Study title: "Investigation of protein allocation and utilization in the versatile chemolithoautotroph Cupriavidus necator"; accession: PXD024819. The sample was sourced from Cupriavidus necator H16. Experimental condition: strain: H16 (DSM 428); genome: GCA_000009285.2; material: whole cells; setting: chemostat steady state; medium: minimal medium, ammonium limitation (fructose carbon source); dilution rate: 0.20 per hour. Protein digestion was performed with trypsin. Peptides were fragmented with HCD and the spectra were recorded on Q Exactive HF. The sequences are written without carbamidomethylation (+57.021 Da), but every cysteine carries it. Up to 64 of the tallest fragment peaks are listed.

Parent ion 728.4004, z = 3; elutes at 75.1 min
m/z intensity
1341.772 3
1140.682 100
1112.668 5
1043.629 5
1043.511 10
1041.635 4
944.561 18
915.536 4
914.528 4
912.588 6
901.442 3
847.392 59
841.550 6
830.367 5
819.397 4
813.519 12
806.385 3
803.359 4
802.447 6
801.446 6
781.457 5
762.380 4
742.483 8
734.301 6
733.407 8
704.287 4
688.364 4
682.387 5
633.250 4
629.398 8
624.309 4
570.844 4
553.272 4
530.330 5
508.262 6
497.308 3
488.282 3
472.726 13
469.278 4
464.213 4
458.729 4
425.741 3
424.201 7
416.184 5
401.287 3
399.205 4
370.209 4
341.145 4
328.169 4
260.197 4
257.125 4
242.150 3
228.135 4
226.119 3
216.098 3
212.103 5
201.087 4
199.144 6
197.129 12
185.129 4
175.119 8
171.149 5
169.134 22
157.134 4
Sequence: IGMHFFNPVPVMALVELIR (confidence 0.99)
Elemental formula: C103H163N25O23S2
Calculated monoisotopic mass: 2182.1795 Da
Precursor error: -0.1 ppm
Intensity explained: 65%
Bond coverage: 11 of 18
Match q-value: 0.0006
Termini: one end was not made by the enzyme
Order not fixed by the main ion series: I1-N7
Ion assignments: AL-CO internal = 157.134; PV-CO internal = 169.134; y(1) = 175.119; AL internal = 185.129; PV internal = 197.129; NP internal = 212.103; PVM internal = 328.169; PVMA internal = 399.205; y(3) = 401.287; b(7)++ = 424.201; b(8)-NH3++ = 464.213; b(8)++ = 472.726; y(4) = 530.330; y(10)++ = 570.844; y(5) = 629.398; y(6) = 742.483; y(7) = 813.519; a(7) = 819.397; b(7)-NH3 = 830.367; b(7) = 847.392; y(8) = 944.561; b(9) = 1043.511; y(9) = 1043.629; y(10) = 1140.682